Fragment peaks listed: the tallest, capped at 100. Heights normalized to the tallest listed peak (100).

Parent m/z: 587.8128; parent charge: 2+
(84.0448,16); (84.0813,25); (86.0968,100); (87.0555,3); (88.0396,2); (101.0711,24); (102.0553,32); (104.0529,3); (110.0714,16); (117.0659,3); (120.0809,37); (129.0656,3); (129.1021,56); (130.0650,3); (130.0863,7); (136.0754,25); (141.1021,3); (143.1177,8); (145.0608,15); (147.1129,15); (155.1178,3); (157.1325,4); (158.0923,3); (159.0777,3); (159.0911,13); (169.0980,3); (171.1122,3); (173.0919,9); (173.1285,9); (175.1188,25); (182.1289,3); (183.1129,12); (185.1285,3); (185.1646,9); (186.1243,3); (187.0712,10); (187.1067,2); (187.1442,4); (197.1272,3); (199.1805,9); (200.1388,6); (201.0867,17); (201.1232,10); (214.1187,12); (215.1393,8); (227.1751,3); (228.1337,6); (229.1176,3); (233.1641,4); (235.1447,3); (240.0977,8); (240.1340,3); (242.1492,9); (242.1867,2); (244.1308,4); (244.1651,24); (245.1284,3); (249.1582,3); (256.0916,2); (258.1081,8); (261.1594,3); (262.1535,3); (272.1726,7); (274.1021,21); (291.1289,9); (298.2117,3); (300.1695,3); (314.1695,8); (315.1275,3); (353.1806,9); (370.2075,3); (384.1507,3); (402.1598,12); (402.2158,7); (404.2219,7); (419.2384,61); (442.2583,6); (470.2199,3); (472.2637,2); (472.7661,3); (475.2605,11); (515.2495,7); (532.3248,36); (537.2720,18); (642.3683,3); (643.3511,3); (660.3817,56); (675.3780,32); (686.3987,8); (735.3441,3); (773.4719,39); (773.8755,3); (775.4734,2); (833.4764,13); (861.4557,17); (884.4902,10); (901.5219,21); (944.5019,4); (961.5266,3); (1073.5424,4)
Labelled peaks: 175.1188 [y1] | 419.2384 [y3] | 532.3248 [y4] | 660.3817 [y5] | 773.4719 [y6] | 901.5219 [y7] | 145.0608 [b2] | 274.1021 [b3] | 402.1598 [b4] | 515.2495 [b5] | 158.0923 [y1-NH3] | 402.2158 [y3-NH3] | 643.3511 [y5-NH3] | 884.4902 [y7-NH3] | 256.0916 [b3-H2O] | 384.1507 [b4-H2O] | 117.0659 [a2] | 159.0777 [internal GE-CO] | 187.0712 [internal GE] | 240.0977 [internal EQ-H2O] | 242.1492 [internal QL] | 245.1284 [internal PF] | 258.1081 [internal EQ] | 315.1275 [internal GEQ] | 370.2075 [internal QLQ] | 84.0448 [Imm-E-H2O] | 86.0968 [Imm-L/I] | 101.0711 [Imm-Q] | 102.0553 [Imm-E] | 120.0809 [Imm-F]
Rank 1: SGEQLQLPFR, probability 99%
Modifications: none
Formula: C52H83N15O16
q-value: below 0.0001
Residues the ladder does not order: S1-G2, P8-F9

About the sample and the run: Taxon: Nasonia vitripennis. Proteolytic enzyme: trypsin. MS instrument: Q Exactive HF.